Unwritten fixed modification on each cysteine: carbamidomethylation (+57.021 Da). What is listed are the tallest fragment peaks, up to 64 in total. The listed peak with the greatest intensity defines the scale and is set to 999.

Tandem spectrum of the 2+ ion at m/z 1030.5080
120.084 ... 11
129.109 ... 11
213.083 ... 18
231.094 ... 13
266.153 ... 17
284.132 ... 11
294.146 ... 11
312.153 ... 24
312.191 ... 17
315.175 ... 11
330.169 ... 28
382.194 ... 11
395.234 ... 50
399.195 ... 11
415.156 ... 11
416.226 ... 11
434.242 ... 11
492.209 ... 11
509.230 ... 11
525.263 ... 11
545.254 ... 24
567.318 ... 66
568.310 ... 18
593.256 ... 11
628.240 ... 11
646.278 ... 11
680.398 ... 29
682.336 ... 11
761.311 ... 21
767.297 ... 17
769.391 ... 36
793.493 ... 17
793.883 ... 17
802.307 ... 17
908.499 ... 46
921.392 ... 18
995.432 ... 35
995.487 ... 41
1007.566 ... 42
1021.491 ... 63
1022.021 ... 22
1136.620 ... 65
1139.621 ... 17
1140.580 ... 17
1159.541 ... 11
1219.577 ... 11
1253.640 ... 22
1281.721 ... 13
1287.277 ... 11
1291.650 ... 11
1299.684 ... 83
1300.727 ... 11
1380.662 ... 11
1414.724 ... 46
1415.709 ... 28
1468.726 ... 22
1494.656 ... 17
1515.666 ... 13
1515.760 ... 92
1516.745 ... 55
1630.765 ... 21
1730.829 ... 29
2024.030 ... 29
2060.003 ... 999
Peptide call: ETVSQTDYEVDLITAFTK, 99%
Formula: C91H142N20O34; Calculated monoisotopic mass: 2058.9997 Da; Precursor error: +0.8 ppm; Share of listed intensity explained: 69%; Order not fixed by the main ion series: E1-T2, S4-Q5, T14-A15, F16-K18
Peak annotations: 395.234 (y3), 567.318 (y5), 680.398 (y6), 793.493 (y7), 908.499 (y8), 1007.566 (y9), 1136.620 (y10), 1299.684 (y11), 1414.724 (y12), 1515.760 (y13), 1730.829 (y15), 231.094 (b2), 330.169 (b3), 545.254 (b5), 312.153 (b3-H2O), 399.195 (b4-H2O), 1021.491 (precursor-H2O(2+)), 2060.003 (precursor), 120.084 (imm(F))

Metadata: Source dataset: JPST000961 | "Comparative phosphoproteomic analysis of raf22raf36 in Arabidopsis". The sample was obtained from Arabidopsis thaliana. The study examines how the Raf-like kinases Raf36 and Raf22, which act downstream of SnRK2 kinases, shape abscisic acid (ABA) signalling in Arabidopsis. Phosphoproteomes of wild-type and raf22raf36-1 double mutant plants were compared to find proteins phosphorylated downstream of these kinases. Cleaved with trypsin. The data come from TripleTOF 5600.